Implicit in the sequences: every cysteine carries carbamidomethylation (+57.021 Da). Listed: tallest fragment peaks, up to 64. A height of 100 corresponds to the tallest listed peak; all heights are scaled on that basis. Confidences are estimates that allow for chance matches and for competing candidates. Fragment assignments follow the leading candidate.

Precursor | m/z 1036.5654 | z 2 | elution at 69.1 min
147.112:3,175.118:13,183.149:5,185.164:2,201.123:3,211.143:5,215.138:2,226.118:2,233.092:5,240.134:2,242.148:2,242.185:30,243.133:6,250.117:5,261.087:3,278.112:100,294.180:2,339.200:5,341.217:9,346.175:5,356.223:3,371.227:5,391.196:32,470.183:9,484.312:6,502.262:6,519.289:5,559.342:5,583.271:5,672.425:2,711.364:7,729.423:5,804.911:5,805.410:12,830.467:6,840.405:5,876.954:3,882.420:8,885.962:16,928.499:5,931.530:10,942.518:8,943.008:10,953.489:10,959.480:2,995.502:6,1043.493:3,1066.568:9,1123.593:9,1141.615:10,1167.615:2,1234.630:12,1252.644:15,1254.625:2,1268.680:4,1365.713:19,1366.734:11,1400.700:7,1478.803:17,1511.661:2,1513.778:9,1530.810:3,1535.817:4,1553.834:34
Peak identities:
  559.342 y5
  672.425 y6 +L
  1553.834 y14
  278.112 b2 +YN
  391.196 b3 +L
  519.289 b4 +K
  729.423 b6 +PI
  830.467 b7 +T
  1400.700 b12
  1513.778 b13 +L
  885.962 b15^2 +KE
  1123.593 y10-H2O
  1535.817 y14-H2O
  261.087 b2-NH3
  502.262 b4-NH3
  876.954 b15-H2O^2
  250.117 a2
  183.149 int(PI-CO)
  211.143 int(PI)
  215.138 int(IT)
  242.185 int(LK)
  243.133 int(EI)
  371.227 int(LKE)
  470.183 int(PEQD)
  484.312 int(LKEI)
  583.271 int(PEQDL)
  711.364 int(PEQDLK)
Top hit: YNLKPITTPEQDLKEILG
Posterior probability: 99%
Chemical formula: C94H154N22O30
Theoretical neutral mass: 2071.1201 Da
Precursor mass error: -1.9 ppm
Residues whose order the peaks leave open: Y1-N2, P5-I6, T8-D12, K14-E15, I16-G18

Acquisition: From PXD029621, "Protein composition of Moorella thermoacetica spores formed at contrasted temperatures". Sample origin: Moorella thermoacetica ATCC 39073. Conditions of this sample: strain: ATCC 39073; material: spores; treatment: sporulation at 55 °C; medium: meat liver agar; extract: total spore protein extract. Digestion protease: trypsin. Fragmentation by HCD; spectra measured on Exactive Plus.